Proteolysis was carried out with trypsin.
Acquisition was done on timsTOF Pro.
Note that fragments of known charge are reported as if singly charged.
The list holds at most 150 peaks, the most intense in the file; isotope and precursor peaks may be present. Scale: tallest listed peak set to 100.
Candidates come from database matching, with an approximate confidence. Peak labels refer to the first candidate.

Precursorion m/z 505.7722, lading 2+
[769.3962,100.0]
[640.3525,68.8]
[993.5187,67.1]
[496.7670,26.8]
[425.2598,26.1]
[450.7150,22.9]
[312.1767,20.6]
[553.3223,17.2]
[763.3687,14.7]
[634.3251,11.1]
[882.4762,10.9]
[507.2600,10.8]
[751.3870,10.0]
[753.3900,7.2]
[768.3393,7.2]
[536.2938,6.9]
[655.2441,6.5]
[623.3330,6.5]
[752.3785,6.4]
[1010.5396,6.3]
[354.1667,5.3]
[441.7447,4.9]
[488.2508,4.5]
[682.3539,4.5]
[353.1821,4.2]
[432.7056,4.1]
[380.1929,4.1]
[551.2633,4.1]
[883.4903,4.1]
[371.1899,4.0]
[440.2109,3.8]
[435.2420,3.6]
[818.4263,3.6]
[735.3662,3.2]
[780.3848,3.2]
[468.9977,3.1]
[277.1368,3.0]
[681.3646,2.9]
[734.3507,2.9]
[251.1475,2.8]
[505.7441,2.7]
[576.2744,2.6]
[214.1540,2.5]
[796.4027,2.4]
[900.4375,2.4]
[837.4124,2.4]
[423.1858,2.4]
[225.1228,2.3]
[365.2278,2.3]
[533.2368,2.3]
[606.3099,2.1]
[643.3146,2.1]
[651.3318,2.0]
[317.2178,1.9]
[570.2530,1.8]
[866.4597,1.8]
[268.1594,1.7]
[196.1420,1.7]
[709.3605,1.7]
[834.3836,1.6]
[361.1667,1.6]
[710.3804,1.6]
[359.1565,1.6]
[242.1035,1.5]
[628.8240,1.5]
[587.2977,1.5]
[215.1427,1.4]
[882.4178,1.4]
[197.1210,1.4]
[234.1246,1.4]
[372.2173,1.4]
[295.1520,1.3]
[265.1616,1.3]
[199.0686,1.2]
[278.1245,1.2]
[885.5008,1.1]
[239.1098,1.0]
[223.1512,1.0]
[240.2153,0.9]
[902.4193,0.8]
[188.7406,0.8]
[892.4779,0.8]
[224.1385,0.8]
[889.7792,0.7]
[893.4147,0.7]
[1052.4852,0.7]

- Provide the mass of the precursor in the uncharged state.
  1009.530 Da, where the mass equals 2 times (m/z − 1.00728).

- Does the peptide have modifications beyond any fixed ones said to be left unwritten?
  None.

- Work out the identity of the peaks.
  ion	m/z
y2 +HR	312.1767
y3 +L	425.2598
y4 +Q	553.3223
y5 +S	640.3525
y6 +E	769.3962
y7 +L	882.4762
y7²⁺	441.7447
b3 +QLE	371.1899
y2-NH3	295.1520
y4-NH3	536.2938
y5-NH3	623.3330
y6-H2O	751.3870
y6-NH3	752.3785
b2-H2O	224.1385
b2-NH3	225.1228
b3-H2O	353.1821
b3-NH3	354.1667
b4-H2O	440.2109
b6-H2O	681.3646
b6-NH3	682.3539
b7-H2O	818.4263
a2	214.1540
precursor-H2O²⁺	496.7670
precursor	1010.5396
internal-LH	251.1475

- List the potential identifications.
    QLESQLHR, probability 99%

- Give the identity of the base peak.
  What appears at m/z 769.3962 is y6, namely the last 6 residues (ESQLHR), charge 1+.

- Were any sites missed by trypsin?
  No site was missed.

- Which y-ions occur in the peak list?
  y2, y3, y4, y5, y6 and y7.

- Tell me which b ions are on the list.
  b3.